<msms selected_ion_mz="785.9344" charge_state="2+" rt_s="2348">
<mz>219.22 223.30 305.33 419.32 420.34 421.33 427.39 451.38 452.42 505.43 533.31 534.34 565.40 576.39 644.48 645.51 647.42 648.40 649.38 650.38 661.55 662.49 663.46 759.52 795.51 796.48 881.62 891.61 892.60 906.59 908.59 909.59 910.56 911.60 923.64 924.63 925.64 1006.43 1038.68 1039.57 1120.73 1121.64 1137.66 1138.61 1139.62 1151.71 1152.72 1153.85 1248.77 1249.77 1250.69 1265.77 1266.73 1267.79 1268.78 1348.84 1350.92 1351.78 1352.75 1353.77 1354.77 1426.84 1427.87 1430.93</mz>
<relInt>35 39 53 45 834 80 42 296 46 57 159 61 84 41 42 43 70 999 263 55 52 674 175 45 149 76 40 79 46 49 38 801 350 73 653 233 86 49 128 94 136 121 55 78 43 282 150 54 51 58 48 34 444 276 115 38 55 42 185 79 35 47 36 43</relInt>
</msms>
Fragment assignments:
y1: 451.38
y2: 565.40
y3: 662.49
y5: 923.64
y6: 1038.68
y7: 1151.71
y7^2: 576.39
b1: 420.34
b2: 533.31
b3: 648.40
b4: 795.51
b5: 909.59
b7: 1120.73
y3-H2O: 644.48
y3-NH3: 645.51
y4-NH3: 759.52
y5-NH3: 906.59
b5-H2O: 891.61
a2: 505.43
a5: 881.62
b1 iso1: 421.33
y1 iso1: 452.42
b2 iso1: 534.34
b3 iso1: 649.38
y3 iso1: 663.46
b4 iso1: 796.48
b5 iso1: 910.56
y5 iso1: 924.63
y6 iso1: 1039.57
b7 iso1: 1121.64
y7 iso1: 1152.72
Possible peptides:
1) [iTRAQ8plex]-DLDFNPNK[iTRAQ8plex] [99%]
Modifications: an iTRAQ 8-plex tag on the N-terminus and an iTRAQ 8-plex tag on K8
Chemical formula: C56[13C]14H111N17[15N]2O21
Explained intensity: 74%
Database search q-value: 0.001
Protein: EARP and GARP complex-interacting protein 1 (Eipr1, Q5PPK9)
Location: 233-240
Measured neutral mass: 1569.854 Da
Residues the ladder does not order: none

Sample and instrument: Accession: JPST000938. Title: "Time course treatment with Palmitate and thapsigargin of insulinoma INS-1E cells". Taxonomy: Rattus rattus. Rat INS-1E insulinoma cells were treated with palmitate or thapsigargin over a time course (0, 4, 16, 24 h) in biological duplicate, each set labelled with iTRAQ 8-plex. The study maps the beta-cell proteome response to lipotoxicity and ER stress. Sample details: material: INS-1E insulinoma cells; strain: INS-1E. The digestion used trypsin. The peptide ions were fragmented by CID; the mass spectrometer was LTQ Orbitrap Velos. Fragment tolerance: 0.5 m/z.